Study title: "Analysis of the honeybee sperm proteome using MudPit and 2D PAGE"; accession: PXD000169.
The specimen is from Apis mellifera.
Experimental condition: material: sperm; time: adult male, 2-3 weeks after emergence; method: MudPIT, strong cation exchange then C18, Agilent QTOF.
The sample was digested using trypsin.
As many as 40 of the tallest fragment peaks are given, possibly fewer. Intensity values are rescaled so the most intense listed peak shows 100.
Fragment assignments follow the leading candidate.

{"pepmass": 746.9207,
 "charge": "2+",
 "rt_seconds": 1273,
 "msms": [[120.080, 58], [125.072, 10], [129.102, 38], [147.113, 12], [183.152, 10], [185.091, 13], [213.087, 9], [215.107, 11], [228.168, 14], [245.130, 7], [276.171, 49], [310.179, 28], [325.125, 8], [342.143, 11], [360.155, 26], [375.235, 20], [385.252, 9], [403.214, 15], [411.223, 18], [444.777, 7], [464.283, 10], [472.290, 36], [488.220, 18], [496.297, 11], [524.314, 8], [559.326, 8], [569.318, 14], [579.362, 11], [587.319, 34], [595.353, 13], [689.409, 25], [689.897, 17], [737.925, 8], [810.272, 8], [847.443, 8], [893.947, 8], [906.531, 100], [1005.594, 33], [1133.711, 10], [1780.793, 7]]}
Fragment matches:
y1	147.113
y2	310.179
y3	411.223
y4	524.314
y5	595.353
y8	906.531
y9	1005.594
y10	1133.711
y12^2	689.409
b2	213.087
b3	360.155
b5	587.319
y1-H2O	129.102
b3-H2O	342.143
b5-H2O	569.318
a2	185.091
a5	559.326
parent-H2O^2	737.925
int KV	228.168
int PF	245.130
int FK	276.171
int FKV	375.235
int PFKV	472.290
imm F	120.080
Peptide call: DPFKVPITALTYK, 99%
Modified residues: none
Molecular formula: C72H113N15O19
Calculated mass: 1491.8337 Da
Error: -4.6 ppm
Bond coverage: 10 of 12
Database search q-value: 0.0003
From protein: Uncharacterized protein LOC408660 isoform X1 (408660, A0A7M7M0C7)
Residues: 215-227
Measured neutral mass: 1491.827 Da
Order taken from the database: P6-T8